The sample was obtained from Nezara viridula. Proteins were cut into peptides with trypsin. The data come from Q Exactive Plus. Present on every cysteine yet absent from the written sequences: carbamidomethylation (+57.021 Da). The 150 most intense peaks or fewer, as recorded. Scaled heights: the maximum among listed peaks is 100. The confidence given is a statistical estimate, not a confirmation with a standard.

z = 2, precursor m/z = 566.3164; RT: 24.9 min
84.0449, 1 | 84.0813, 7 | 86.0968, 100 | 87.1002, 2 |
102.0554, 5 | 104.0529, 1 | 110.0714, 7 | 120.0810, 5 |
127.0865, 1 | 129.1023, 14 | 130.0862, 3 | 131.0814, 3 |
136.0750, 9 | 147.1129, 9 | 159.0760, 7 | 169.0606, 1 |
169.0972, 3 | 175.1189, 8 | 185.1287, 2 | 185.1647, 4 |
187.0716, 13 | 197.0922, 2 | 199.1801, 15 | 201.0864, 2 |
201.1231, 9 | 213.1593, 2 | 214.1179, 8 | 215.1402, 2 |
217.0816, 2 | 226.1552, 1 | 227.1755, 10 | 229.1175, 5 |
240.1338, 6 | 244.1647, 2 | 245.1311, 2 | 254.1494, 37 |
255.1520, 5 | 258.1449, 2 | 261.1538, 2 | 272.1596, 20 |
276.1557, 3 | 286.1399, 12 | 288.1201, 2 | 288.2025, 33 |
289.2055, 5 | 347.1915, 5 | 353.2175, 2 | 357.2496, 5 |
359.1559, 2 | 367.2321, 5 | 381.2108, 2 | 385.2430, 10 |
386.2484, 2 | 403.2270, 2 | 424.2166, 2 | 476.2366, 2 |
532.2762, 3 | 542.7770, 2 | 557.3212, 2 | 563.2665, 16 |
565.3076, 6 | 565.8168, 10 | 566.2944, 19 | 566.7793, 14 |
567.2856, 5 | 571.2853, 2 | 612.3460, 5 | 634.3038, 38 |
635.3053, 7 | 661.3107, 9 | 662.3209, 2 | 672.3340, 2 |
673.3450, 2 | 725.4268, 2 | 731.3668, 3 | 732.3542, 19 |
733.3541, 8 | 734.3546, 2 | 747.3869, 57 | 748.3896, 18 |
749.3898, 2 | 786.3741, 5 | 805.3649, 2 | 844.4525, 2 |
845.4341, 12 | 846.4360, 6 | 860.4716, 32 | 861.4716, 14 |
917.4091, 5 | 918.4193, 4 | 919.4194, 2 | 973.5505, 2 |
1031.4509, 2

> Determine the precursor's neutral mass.
1130.618 Da, calculated as (m/z − 1.00728) × 2.

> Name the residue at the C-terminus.
Lysine (K).

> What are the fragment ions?
* 147.1129 = y1 +K
* 276.1557 = y2 +E
* 347.1915 = y3 +A
* 476.2366 = y4 +E
* 563.2665 = y5 +S
* 634.3038 = y6 +A
* 747.3869 = y7 +L
* 860.4716 = y8 +I
* 973.5505 = y9 +I
* 159.0760 = b2 +AS
* 272.1596 = b3 +I
* 385.2430 = b4 +I
* 129.1023 = y1-H2O
* 130.0862 = y1-NH3
* 258.1449 = y2-H2O
* 254.1494 = b3-H2O
* 367.2321 = b4-H2O
* 131.0814 = a2
* 244.1647 = a3
* 357.2496 = a4
* 185.1287 = int. LA
* 199.1801 = int. II-CO
* 201.0864 = int. EA
* 201.1231 = int. SI
* 217.0816 = int. SE
* 227.1755 = int. II
* 288.1201 = int. ASE
* 359.1559 = int. ASEA
* 84.0449 = imm(E-H2O)
* 84.0813 = imm(K-NH3)
* 86.0968 = imm(L/I)
* 102.0554 = imm(E)
* 87.1002 = imm(L/I) 13C
* 255.1520 = b3-H2O 13C
* 386.2484 = b4 13C
* 635.3053 = y6 13C
* 748.3896 = y7 13C
* 749.3898 = y7 13C2
* 861.4716 = y8 13C

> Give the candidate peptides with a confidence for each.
{"ASIILASEAEK": 0.99}

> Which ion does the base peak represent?
Ion imm(L/I) is the peak at m/z 86.0968: the immonium ion of leucine or isoleucine.

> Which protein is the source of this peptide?
Band 7 domain-containing protein (NEZAVI_LOCUS4402, A0A9P0EGY4), residues 226 to 236.